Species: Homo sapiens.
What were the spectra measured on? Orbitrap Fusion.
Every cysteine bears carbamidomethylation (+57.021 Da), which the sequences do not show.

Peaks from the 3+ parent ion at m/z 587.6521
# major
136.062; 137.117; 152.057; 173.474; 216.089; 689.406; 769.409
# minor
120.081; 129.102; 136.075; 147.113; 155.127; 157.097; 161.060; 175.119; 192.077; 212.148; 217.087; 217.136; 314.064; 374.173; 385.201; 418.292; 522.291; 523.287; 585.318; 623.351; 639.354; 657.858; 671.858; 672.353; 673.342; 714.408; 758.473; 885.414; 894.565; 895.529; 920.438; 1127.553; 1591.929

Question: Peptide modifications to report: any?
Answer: Yes, the peptide bears a heavy SILAC label on K1, phosphorylation on S4, a heavy SILAC label on K9 and a heavy SILAC label on K16.

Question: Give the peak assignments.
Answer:
155.127 y1 +K[Label:13C(6)15N(2)]
212.148 y2 +G
585.318 y5 +PFE
672.353 y6 +S
769.409 y7 +P
385.201 y7++
623.351 y12++
137.117 y1-H2O
657.858 y13-H3PO4++
714.408 y14-H3PO4++
418.292 b4-H3PO4
758.473 b8-H3PO4
894.565 b9-H3PO4
374.173 internal PFE
120.081 immonium F

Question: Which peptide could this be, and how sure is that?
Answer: K[Label:13C(6)15N(2)]VLS[Phospho]PTAAK[Label:13C(6)15N(2)]PSPFEGK[Label:13C(6)15N(2)] [99%]